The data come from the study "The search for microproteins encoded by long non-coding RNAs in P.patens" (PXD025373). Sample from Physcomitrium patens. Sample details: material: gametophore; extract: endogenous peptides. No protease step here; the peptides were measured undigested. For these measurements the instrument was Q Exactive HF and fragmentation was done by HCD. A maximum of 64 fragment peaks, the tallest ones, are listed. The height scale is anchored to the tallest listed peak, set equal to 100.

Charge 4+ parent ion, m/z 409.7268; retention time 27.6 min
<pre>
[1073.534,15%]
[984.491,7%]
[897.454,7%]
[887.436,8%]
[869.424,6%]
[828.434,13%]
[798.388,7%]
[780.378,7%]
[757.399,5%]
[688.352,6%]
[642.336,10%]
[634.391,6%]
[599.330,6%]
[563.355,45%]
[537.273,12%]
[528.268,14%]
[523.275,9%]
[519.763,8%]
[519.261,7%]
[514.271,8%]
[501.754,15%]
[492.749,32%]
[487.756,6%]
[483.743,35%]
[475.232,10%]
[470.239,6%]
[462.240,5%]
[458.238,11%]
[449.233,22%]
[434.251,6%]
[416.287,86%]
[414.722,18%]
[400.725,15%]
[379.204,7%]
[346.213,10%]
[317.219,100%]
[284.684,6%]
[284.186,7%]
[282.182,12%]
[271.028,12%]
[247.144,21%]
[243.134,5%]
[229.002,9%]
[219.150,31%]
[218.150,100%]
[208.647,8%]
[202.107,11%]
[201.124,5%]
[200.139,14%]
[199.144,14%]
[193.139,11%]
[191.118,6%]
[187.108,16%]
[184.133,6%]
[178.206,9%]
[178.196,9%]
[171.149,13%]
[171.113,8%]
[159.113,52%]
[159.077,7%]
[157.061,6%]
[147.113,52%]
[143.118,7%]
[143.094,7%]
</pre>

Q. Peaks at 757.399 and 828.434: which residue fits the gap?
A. The gap is 71.035, which matches alanine (A), residue mass 71.037.

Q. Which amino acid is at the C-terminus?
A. Lysine, symbol K.

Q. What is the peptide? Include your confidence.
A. SVKHFTGASSAFVVAK
Assignment confidence: 99%

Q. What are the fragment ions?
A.
| m/z | ion |
|---|---|
| 218.150 | y2 |
| 317.219 | y3 |
| 416.287 | y4 |
| 147.113 | y1 |
| 159.113 | y3(2+) |
| 563.355 | y5 |
| 492.749 | b10-H2O(2+) |
| 219.150 | internal FV-CO |
| 449.233 | b9-H2O(2+) |
| 247.144 | internal FV |
| 414.722 | b8(2+) |
| 187.108 | b2 |
| 1073.534 | b11 |
| 501.754 | b10(2+) |
| 200.139 | y2-H2O |
| 528.268 | b11-H2O(2+) |
| 199.144 | internal VV |
| 828.434 | b8 |
| 171.149 | internal VV-CO |
| 282.182 | y5(2+) |
| 537.273 | b11(2+) |
| 458.238 | b9(2+) |
| 346.213 | internal FVV |
| 208.647 | y4(2+) |
| 171.113 | internal VA |
| 379.204 | b7(2+) |
| 143.118 | internal VA-CO |
| 984.491 | b10-H2O |
| 159.077 | internal TG |
| 897.454 | b9-H2O |
| 634.391 | y6 |
| 599.330 | b5 |
| 434.251 | b4-H2O |
| 757.399 | b7 |
| 201.124 | y2-NH3 |

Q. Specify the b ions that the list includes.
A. b2, b5, b7, b8, b9, b10 and b11.